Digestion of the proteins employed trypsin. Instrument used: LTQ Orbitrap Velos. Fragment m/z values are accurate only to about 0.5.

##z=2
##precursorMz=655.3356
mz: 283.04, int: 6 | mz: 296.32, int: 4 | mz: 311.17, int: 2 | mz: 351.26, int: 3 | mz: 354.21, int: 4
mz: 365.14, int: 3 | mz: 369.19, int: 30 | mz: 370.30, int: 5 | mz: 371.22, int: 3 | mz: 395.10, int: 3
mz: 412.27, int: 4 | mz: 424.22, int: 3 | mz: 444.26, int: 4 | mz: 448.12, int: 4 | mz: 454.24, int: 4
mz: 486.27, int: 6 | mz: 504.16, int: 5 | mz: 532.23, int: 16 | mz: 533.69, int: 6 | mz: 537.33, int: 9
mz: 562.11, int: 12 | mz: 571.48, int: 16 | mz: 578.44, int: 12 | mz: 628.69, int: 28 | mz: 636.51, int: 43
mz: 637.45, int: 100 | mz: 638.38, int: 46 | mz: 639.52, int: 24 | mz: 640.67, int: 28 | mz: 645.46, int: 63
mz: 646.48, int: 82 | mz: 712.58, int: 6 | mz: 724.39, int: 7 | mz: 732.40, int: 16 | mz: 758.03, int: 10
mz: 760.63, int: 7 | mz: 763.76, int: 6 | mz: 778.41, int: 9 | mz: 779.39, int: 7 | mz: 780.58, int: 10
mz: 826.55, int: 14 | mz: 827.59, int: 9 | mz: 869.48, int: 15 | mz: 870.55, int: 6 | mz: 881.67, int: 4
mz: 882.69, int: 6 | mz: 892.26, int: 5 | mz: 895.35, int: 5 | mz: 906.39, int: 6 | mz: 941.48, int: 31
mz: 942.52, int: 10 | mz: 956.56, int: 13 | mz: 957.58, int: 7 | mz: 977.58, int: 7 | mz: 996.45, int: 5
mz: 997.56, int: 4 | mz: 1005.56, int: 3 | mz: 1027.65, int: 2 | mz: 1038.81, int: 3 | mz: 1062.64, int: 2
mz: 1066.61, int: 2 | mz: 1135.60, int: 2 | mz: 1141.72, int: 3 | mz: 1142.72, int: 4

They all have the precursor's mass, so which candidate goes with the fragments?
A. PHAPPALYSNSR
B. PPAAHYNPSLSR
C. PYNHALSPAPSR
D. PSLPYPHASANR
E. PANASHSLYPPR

E
b and y ions matched in the spectrum: 5 for A, 3 for B, 1 for C, 2 for D and 16 for E.

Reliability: 0.99
What each peak is: 369.19: y3; 532.23: y4; 645.46: y5; 732.40: y6; 869.48: y7; 956.56: y8; 1027.65: y9; 1141.72: y10; 571.48: y10++; 283.04: b3; 354.21: b4; 578.44: b6; 778.41: b8; 941.48: b9; 1135.60: b11; 351.26: y3-H2O; 424.22: b5-NH3; 646.48: precursor-H2O++; 370.30: y3 M+1; 870.55: y7 M+1; 942.52: b9 M+1; 957.58: y8 M+1